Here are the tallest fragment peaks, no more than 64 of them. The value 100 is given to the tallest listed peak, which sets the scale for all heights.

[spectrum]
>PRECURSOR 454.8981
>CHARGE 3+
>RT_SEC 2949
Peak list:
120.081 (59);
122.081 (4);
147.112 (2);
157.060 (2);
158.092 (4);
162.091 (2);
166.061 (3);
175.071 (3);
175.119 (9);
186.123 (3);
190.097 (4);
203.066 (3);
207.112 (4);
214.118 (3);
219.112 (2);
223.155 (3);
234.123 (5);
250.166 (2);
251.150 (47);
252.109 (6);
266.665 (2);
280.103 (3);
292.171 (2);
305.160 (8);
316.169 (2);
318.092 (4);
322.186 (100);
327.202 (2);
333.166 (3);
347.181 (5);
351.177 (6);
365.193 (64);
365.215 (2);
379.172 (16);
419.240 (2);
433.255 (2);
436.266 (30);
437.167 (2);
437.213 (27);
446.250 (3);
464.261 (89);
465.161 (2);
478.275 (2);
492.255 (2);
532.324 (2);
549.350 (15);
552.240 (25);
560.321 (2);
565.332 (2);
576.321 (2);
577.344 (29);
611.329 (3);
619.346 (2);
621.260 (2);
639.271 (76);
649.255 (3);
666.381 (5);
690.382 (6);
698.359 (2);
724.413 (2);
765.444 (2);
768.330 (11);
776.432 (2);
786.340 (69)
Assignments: 175.119: y1 +R, 322.186: y2 +F, 437.213: y3 +D, 219.112: y3++, 552.240: y4 +D, 639.271: y5 +S, 786.340: y6 +F, 251.150: b2 +LH, 365.193: b3 +N, 464.261: b4 +V, 577.344: b5 +I, 724.413: b6 +F, 158.092: y1-NH3, 305.160: y2-NH3, 621.260: y5-H2O, 768.330: y6-H2O, 347.181: b3-H2O, 446.250: b4-H2O, 560.321: b5-NH3, 223.155: a2, 436.266: a4, 549.350: a5, 175.071: int(SD-CO), 186.123: int(NV-CO), 203.066: int(SD), 214.118: int(NV), 252.109: int(HN), 318.092: int(SDD), 327.202: int(NVI), 351.177: int(HNV), 465.161: int(FSDD), 120.081: immonium F
ID: LHNVIFSDDFR
Confidence: 99%
Next best: n/a
Modifications: none
Calculated mass: 1361.6728 Da
Intensity explained: 88%
Bond coverage: 9 of 10
Organism: Staphylococcus aureus
Residues whose order the peaks leave open: L1-H2

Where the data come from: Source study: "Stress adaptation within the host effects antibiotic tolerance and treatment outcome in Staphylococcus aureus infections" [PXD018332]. The specimen is from Staphylococcus aureus. Sample details: extract: insoluble protein fraction, trypsin digest. Proteins were cut into peptides with trypsin. Instrument of acquisition: Q Exactive.